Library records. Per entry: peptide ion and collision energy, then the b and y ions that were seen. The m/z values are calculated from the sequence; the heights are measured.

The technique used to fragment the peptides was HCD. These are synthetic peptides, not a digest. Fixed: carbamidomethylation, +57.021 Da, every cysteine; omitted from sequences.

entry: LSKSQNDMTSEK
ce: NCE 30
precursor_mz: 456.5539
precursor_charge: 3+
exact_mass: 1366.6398
mz: [147.11, 276.16, 363.19, 387.19, 464.24, 584.27, 595.28, 627.79, 710.30, 824.35, 1039.44]
intensity: [29.3, 5.8, 24.2, 5.5, 47.8, 33.2, 29.6, 100.0, 19.1, 16.2, 49.7]
ann: ["y(1)", "y(2)", "y(3)", "b(7)^2+", "y(4)", "y(10)^2+", "y(5)", "y(11)^2+", "y(6)", "y(7)", "y(9)"]

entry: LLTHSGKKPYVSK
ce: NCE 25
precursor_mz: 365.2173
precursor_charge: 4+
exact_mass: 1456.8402
mz: [147.11, 227.18, 234.14, 297.17, 377.55, 411.23, 448.93, 453.77, 497.29, 565.82, 593.33, 616.34]
intensity: [5.0, 6.4, 5.3, 18.8, 25.4, 95.0, 100.0, 7.4, 30.9, 27.0, 13.5, 19.8]
ann: ["y(1)", "b(2)", "y(2)", "y(5)^2+", "y(10)^3+", "y(11)^3+", "y(12)^3+", "y(8)^2+", "y(9)^2+", "y(10)^2+", "y(5)", "y(11)^2+"]

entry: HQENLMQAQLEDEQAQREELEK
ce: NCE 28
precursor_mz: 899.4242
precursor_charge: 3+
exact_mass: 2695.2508
mz: [147.11, 266.12, 276.16, 389.24, 395.17, 441.20, 476.72, 501.76, 509.21, 518.28, 540.75, 565.79, 597.29, 622.29, 630.31, 687.83, 752.35, 753.33, 803.43, 808.89, 872.92, 881.39, 883.39, 908.44, 952.43, 972.47, 1002.52, 1037.99, 1080.49, 1090.00, 1094.53, 1130.58, 1151.55, 1154.52, 1211.06, 1216.07, 1275.58, 1280.10, 1374.65, 1437.64, 1503.69]
intensity: [37.5, 97.4, 23.1, 22.9, 22.1, 10.5, 13.8, 5.6, 12.4, 12.4, 9.7, 6.3, 7.8, 36.5, 29.7, 17.2, 13.3, 27.0, 5.7, 14.1, 10.1, 21.9, 7.7, 29.6, 9.8, 25.7, 14.2, 43.0, 18.6, 7.8, 13.9, 6.6, 32.6, 28.6, 19.9, 100.0, 34.5, 36.2, 7.6, 10.7, 10.2]
ann: ["y(1)", "b(2)", "y(2)", "y(3)", "b(3)", "b(7)^2+", "b(8)^2+", "y(8)^2+", "b(4)", "y(4)", "b(9)^2+", "y(9)^2+", "b(10)^2+", "b(5)", "y(10)^2+", "y(11)^2+", "y(12)^2+", "b(6)", "y(6)", "y(13)^2+", "y(14)^2+", "b(7)", "b(15)^2+", "y(15)^2+", "b(8)", "y(16)^2+", "y(8)", "y(17)^2+", "b(9)", "b(18)^2+", "y(18)^2+", "y(9)", "y(19)^2+", "b(19)^2+", "b(20)^2+", "y(20)^2+", "b(21)^2+", "y(21)^2+", "y(11)", "b(12)", "y(12)"]

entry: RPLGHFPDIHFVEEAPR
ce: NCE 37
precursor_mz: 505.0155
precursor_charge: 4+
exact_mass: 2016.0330
mz: [175.12, 272.17, 281.17, 343.21, 424.27, 460.74, 472.25, 492.75, 517.28, 561.33, 601.29, 655.33, 700.36, 708.39, 847.43, 920.47, 984.49, 1033.56]
intensity: [79.3, 19.4, 45.5, 40.9, 56.4, 63.1, 25.2, 30.5, 24.2, 100.0, 49.2, 15.2, 83.3, 27.2, 70.6, 33.3, 13.6, 14.8]
ann: ["y(1)", "y(2)", "b(5)^2+", "y(3)", "b(4)", "b(8)^2+", "y(4)", "y(8)^2+", "b(9)^2+", "b(5)", "y(5)", "y(11)^2+", "y(6)", "b(6)", "y(7)", "b(8)", "y(8)", "b(9)"]

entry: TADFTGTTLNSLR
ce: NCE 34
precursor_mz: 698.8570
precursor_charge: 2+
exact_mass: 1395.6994
mz: [173.09, 175.12, 288.12, 375.24, 435.19, 481.77, 489.28, 536.24, 593.26, 602.36, 703.41, 804.46, 861.48, 962.53, 1109.59, 1224.62, 1295.66]
intensity: [45.4, 15.2, 88.0, 7.9, 4.5, 0.6, 16.9, 2.8, 0.7, 17.3, 26.5, 22.4, 100.0, 85.5, 26.0, 29.9, 1.1]
ann: ["b(2)", "y(1)", "b(3)", "y(3)", "b(4)", "y(9)^2+", "y(4)", "b(5)", "b(6)", "y(5)", "y(6)", "y(7)", "y(8)", "y(9)", "y(10)", "y(11)", "y(12)"]

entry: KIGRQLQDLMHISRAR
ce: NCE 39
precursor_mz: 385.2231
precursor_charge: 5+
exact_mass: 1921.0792
mz: [175.12, 245.15, 246.16, 247.15, 301.69, 348.73, 370.22, 435.74, 470.27, 489.29, 492.28, 549.80, 560.97, 583.33, 602.37, 613.82, 670.37, 739.43, 812.45, 939.54]
intensity: [100.0, 6.6, 13.7, 12.3, 33.3, 6.2, 64.7, 37.8, 5.4, 14.7, 30.5, 9.2, 3.3, 14.5, 14.2, 3.8, 2.6, 8.2, 11.0, 2.8]
ann: ["y(1)", "y(4)^2+", "y(2)", "y(6)^3+", "y(5)^2+", "b(6)^2+", "y(6)^2+", "y(7)^2+", "b(8)^2+", "y(4)", "y(8)^2+", "y(9)^2+", "y(14)^3+", "b(15)^3+", "y(5)", "y(10)^2+", "y(11)^2+", "y(6)", "y(13)^2+", "b(8)"]

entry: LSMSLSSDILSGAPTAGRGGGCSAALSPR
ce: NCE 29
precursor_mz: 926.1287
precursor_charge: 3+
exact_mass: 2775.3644
mz: [175.12, 201.12, 419.20, 532.28, 619.31, 623.31, 658.83, 757.88, 793.40, 821.37, 821.91, 865.42, 918.45, 921.97, 934.46, 975.47, 978.51, 1036.02, 1079.54, 1123.05, 1179.60]
intensity: [6.9, 4.5, 23.5, 12.8, 6.8, 8.1, 3.9, 57.9, 16.7, 14.4, 62.2, 100.0, 11.6, 93.5, 10.9, 5.0, 41.4, 31.9, 59.4, 86.0, 27.5]
ann: ["y(1)", "b(2)", "b(4)", "b(5)", "b(6)", "y(13)^2+", "y(14)^2+", "y(16)^2+", "y(17)^2+", "b(8)", "y(18)^2+", "y(19)^2+", "y(9)", "y(20)^2+", "b(9)", "y(10)", "y(21)^2+", "y(22)^2+", "y(23)^2+", "y(24)^2+", "y(25)^2+"]

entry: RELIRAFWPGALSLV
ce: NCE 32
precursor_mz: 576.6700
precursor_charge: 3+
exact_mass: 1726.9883
mz: [118.09, 231.17, 536.81, 613.84, 649.36, 705.90, 749.42, 805.96]
intensity: [14.1, 14.5, 13.4, 35.0, 72.4, 39.8, 100.0, 19.7]
ann: ["y(1)", "y(2)", "b(8)^2+", "b(10)^2+", "b(11)^2+", "b(12)^2+", "b(13)^2+", "b(14)^2+"]

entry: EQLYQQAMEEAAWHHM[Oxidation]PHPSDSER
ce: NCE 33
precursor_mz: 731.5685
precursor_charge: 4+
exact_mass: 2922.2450
mz: [175.12, 258.11, 345.66, 371.19, 391.19, 462.71, 534.26, 558.58, 604.76, 644.61, 673.29, 688.29, 690.31, 711.97, 754.65, 766.33, 797.34, 801.85, 837.37, 901.89, 924.42, 966.41, 1000.42, 1031.93, 1067.45]
intensity: [43.4, 100.0, 13.7, 31.2, 42.0, 12.1, 8.2, 11.7, 22.5, 10.7, 39.2, 12.3, 81.5, 39.5, 17.4, 23.5, 11.9, 16.2, 26.9, 23.3, 64.5, 34.9, 27.8, 26.2, 32.0]
ann: ["y(1)", "b(2)", "y(6)^2+", "b(3)", "y(3)", "y(8)^2+", "b(4)", "y(14)^3+", "y(10)^2+", "y(16)^3+", "y(11)^2+", "y(17)^3+", "y(6)", "y(18)^3+", "y(19)^3+", "y(12)^2+", "y(20)^3+", "y(13)^2+", "y(14)^2+", "y(15)^2+", "y(8)", "y(16)^2+", "b(16)^2+", "y(17)^2+", "y(18)^2+"]

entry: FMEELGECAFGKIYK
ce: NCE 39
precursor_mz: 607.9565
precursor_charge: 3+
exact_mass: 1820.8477
mz: [147.11, 279.12, 310.18, 378.23, 408.16, 423.26, 493.76, 537.20, 551.36, 586.79, 608.38, 643.33, 755.45, 826.48, 986.51, 1115.56, 1172.58, 1285.66]
intensity: [79.6, 42.8, 100.0, 3.8, 19.0, 43.1, 21.4, 23.8, 20.3, 19.9, 86.1, 10.7, 72.0, 55.1, 52.8, 13.3, 55.9, 6.6]
ann: ["y(1)", "b(2)", "y(2)", "y(6)^2+", "b(3)", "y(3)", "y(8)^2+", "b(4)", "y(4)", "y(10)^2+", "y(5)", "y(11)^2+", "y(6)", "y(7)", "y(8)", "y(9)", "y(10)", "y(11)"]

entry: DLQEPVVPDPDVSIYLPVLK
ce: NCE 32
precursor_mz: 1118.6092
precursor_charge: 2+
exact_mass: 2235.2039
mz: [147.11, 229.12, 260.20, 357.18, 359.27, 456.32, 486.22, 569.40, 583.27, 622.37, 682.34, 728.41, 732.47, 777.94, 781.41, 845.55, 876.00, 932.58, 1031.65, 1146.68, 1243.73, 1358.76, 1455.81, 1554.88, 1751.00, 1880.04]
intensity: [2.9, 30.2, 10.0, 52.5, 1.2, 63.7, 50.6, 17.4, 9.9, 6.7, 18.5, 7.9, 21.3, 7.7, 21.4, 5.1, 2.3, 14.8, 9.2, 1.0, 49.8, 2.9, 100.0, 7.9, 15.5, 1.0]
ann: ["y(1)", "b(2)", "y(2)", "b(3)", "y(3)", "y(4)", "b(4)", "y(5)", "b(5)", "y(11)^2+", "b(6)", "y(13)^2+", "y(6)", "y(14)^2+", "b(7)", "y(7)", "y(16)^2+", "y(8)", "y(9)", "y(10)", "y(11)", "y(12)", "y(13)", "y(14)", "y(16)", "y(17)"]